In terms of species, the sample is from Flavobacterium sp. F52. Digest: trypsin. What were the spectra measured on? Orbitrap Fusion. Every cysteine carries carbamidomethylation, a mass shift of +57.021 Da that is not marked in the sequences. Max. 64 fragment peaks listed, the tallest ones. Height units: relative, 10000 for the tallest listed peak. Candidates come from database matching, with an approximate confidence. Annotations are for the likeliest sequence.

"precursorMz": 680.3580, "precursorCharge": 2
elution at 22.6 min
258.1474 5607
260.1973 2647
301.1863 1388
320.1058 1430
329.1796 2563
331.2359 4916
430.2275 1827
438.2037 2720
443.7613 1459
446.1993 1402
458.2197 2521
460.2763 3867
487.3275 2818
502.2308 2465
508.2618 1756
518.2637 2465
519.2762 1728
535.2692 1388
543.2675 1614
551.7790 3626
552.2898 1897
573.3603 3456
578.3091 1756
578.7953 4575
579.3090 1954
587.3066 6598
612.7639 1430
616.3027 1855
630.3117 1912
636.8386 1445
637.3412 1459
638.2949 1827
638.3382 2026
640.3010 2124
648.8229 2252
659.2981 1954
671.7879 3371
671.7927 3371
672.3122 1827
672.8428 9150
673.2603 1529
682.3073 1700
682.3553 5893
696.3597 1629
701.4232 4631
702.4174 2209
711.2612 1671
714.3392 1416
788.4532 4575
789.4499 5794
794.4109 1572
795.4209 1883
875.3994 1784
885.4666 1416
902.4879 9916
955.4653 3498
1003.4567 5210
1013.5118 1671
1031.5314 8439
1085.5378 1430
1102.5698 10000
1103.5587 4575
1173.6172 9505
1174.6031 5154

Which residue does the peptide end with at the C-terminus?
Lysine (K).

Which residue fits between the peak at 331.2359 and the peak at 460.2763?
Gap 129.0404: glutamate (E), residue mass 129.0426.

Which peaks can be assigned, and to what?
[(260.1973, "y2"), (331.2359, "y3"), (460.2763, "y4"), (573.3603, "y5"), (701.4232, "y6"), (788.4532, "y7"), (902.4879, "y8"), (1031.5314, "y9"), (1102.5698, "y10"), (1173.6172, "y11"), (587.3066, "y11++"), (636.8386, "y12++"), (258.1474, "b3"), (329.1796, "b4"), (458.2197, "b5"), (659.2981, "b7"), (885.4666, "y8-NH3"), (1013.5118, "y9-H2O"), (1085.5378, "y10-NH3"), (543.2675, "y10-NH3++"), (578.3091, "y11-H2O++"), (578.7953, "y11-NH3++"), (301.1863, "a4"), (430.2275, "a5"), (637.3412, "y12++ isotope")]

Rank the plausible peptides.
SVAAENSQLEALK, probability 85% / SVAAENSQIEALK, probability 15%
The I/L forms fit the peaks equally well.

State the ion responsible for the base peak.
It is y10 at m/z 1102.5698: the last 10 residues (AENSQLEALK), charge 1+.